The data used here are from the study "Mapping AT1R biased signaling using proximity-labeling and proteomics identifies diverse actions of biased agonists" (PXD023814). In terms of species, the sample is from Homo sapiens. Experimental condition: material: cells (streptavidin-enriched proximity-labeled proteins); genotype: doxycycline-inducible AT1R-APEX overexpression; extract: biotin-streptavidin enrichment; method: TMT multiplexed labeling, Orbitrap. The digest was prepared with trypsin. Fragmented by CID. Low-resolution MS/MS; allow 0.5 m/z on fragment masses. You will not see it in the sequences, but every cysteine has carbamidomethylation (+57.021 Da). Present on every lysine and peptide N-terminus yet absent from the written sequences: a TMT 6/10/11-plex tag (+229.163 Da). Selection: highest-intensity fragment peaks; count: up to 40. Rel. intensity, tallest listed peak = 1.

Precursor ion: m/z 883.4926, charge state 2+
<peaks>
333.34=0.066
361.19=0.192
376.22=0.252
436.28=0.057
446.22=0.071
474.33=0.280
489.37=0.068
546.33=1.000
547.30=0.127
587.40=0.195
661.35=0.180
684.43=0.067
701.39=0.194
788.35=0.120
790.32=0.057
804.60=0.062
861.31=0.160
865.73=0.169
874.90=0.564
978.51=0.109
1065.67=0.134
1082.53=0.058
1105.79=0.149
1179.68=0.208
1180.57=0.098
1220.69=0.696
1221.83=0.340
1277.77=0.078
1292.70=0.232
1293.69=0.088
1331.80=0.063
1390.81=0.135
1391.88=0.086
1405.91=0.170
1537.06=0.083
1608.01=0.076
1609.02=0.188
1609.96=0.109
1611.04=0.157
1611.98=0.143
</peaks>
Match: MILNSSTEDGIK
Probability: 99%
Other candidates: nothing close
Modified residues: only the fixed ones; Chemical formula: C70[13C]8H134N16[15N]2O25S; Bond coverage: 10 of 11; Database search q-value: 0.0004; Protein: Type-1 angiotensin II receptor (AGTR1, P30556); Location: 1-12; Organism: Homo sapiens; Observed mass: 1764.971 Da
Peaks accounted for:
| m/z | ion |
|---|---|
| 333.34 | a(1) |
| 361.19 | b(1) |
| 376.22 | y(1) |
| 474.33 | b(2) |
| 489.37 | y(2) |
| 546.33 | y(3) |
| 547.30 | y(3) 13C |
| 587.40 | b(3) |
| 661.35 | y(4) |
| 684.43 | b(4)-NH3 |
| 701.39 | b(4) |
| 788.35 | b(5) |
| 790.32 | y(5) |
| 874.90 | precursor-H2O²⁺ |
| 978.51 | y(7) |
| 1065.67 | y(8) |
| 1105.79 | b(8) |
| 1179.68 | y(9) |
| 1180.57 | y(9) 13C |
| 1220.69 | b(9) |
| 1221.83 | b(9) 13C |
| 1277.77 | b(10) |
| 1292.70 | y(10) |
| 1293.69 | y(10) 13C |
| 1390.81 | b(11) |
| 1391.88 | b(11) 13C |
| 1405.91 | y(11) |